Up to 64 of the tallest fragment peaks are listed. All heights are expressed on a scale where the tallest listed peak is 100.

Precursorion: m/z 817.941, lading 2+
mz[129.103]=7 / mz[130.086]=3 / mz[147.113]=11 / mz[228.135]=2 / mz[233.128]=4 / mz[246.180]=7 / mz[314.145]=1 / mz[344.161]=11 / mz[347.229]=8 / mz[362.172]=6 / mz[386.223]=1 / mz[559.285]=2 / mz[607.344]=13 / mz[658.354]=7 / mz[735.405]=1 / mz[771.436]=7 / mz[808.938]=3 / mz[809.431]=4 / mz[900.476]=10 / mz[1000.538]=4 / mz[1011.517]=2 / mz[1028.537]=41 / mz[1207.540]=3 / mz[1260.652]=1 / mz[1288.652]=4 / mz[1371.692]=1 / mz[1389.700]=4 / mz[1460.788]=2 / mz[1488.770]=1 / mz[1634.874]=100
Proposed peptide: RSESVVIEQPYTVK
Conf.: 99%
Other contenders: n/a
Molecular formula: C72H119N19O24
Calculated mass: 1633.8675 Da
Share of listed intensity explained: 96%
Cleavages seen: 8 of 13
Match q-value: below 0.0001
Protein match: Inosine-5'-monophosphate dehydrogenase (guaB, A0A060HU17)
Position in protein: 87-100
Ions assigned:
mz[129.103]=7 [y1-H2O+] / mz[130.086]=3 [y1-NH3+] / mz[147.113]=11 [y1+] / mz[228.135]=2 [?] / mz[233.128]=4 [?] / mz[246.180]=7 [y2+] / mz[314.145]=1 [?] / mz[344.161]=11 [int PYT-H2O] / mz[347.229]=8 [y3+] / mz[362.172]=6 [int PYT] / mz[386.223]=1 [b7++] / mz[559.285]=2 [b5+] / mz[607.344]=13 [y5+] / mz[658.354]=7 [b6+] / mz[735.405]=1 [y6+] / mz[771.436]=7 [b7+] / mz[808.938]=3 [precursor-H2O++] / mz[809.431]=4 [precursor-NH3++] / mz[900.476]=10 [b8+] / mz[1000.538]=4 [a9+] / mz[1011.517]=2 [b9-NH3+] / mz[1028.537]=41 [b9+] / mz[1207.540]=3 [?] / mz[1260.652]=1 [a11+] / mz[1288.652]=4 [b11+] / mz[1371.692]=1 [b12-H2O+] / mz[1389.700]=4 [b12+] / mz[1460.788]=2 [?] / mz[1488.770]=1 [b13+] / mz[1634.874]=100 [precursor+]

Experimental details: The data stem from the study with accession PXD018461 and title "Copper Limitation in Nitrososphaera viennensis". The sample comes from Nitrososphaera viennensis EN76. Conditions of this sample: strain: EN76; material: cells; treatment: copper limitation (TETA chelator); time: 13 days; extract: TRIzol protein extract. Protease: trypsin. Instrument = Q Exactive Plus. Fragments with a clear isotope pattern were recalculated as singly charged ions.